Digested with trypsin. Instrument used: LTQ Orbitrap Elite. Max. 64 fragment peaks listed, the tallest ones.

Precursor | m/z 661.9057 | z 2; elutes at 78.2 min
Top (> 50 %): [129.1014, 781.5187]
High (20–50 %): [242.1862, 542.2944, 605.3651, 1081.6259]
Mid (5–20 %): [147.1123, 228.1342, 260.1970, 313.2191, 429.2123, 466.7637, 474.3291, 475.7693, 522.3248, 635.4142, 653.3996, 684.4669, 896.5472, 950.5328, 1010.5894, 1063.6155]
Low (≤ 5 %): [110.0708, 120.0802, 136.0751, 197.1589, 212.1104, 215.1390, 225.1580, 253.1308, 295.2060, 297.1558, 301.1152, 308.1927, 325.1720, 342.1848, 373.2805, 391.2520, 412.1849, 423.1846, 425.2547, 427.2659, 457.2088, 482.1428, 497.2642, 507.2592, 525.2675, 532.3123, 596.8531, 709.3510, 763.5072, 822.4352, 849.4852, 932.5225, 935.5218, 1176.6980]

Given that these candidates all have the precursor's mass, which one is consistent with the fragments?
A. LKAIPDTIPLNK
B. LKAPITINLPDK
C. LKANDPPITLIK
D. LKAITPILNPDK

C - LKANDPPITLIK. Matches among the b and y ions: 7 for A, 7 for B, 19 for C and 7 for D.

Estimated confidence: 99%
Ion assignments: 129.1014 (y1-H2O) | 781.5187 (y7) | 1081.6259 (y10) | 542.2944 (b5) | 605.3651 (y11(2+)) | 242.1862 (b2) | 147.1123 (y1) | 1010.5894 (y9) | 260.1970 (y2) | 1063.6155 (b10) | 474.3291 (y4) | 950.5328 (b9) | 896.5472 (y8) | 466.7637 (b9-H2O(2+)) | 429.2123 (int(KAND)) | 635.4142 (int(PPITLI)) | 684.4669 (y6) | 653.3996 (precursor-NH3(2+)) | 475.7693 (b9(2+)) | 1176.6980 (b11) | 225.1580 (b2-NH3) | 373.2805 (y3) | 427.2659 (b4) | 932.5225 (b9-H2O) | 525.2675 (b5-NH3) | 849.4852 (b8) | 301.1152 (int(AND)) | 763.5072 (y7-H2O) | 532.3123 (b10(2+)) | 215.1390 (int(IT)) | 596.8531 (y11-NH3(2+))